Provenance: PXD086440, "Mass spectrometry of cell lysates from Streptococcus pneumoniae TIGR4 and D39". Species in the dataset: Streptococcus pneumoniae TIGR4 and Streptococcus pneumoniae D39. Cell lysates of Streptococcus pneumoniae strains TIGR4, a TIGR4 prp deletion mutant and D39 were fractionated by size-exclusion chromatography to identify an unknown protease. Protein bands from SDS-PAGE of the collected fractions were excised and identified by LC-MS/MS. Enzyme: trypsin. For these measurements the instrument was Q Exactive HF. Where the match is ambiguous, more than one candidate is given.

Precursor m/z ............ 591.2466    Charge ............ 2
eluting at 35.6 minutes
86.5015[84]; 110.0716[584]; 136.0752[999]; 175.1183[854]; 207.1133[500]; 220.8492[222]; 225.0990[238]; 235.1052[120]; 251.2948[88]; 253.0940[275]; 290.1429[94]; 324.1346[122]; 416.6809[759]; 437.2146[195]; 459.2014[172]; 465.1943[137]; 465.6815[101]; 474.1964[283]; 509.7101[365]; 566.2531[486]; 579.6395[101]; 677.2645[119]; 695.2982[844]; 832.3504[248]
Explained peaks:
* 175.12 = y1
* 290.14 = y2
* 437.21 = y3
* 566.25 = y4
* 695.30 = y5
* 832.35 = y6
* 416.68 = y6++
* 474.20 = y7++
* 509.71 = y8++
* 235.11 = b2
* 465.19 = y7-H2O++
* 465.68 = y7-NH3++
* 207.11 = a2
* 225.10 = int. DH-CO
* 253.09 = int. DH
* 110.07 = imm(H)
* 136.08 = imm(Y)
Plausible peptides:
* YADHEEFDR (99%)
Mods: none
Formula: C51H68N14O19
Calculated mass: 1180.4785 Da
Bond coverage: 8 of 8
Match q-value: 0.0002
Neutral mass: 1180.479 Da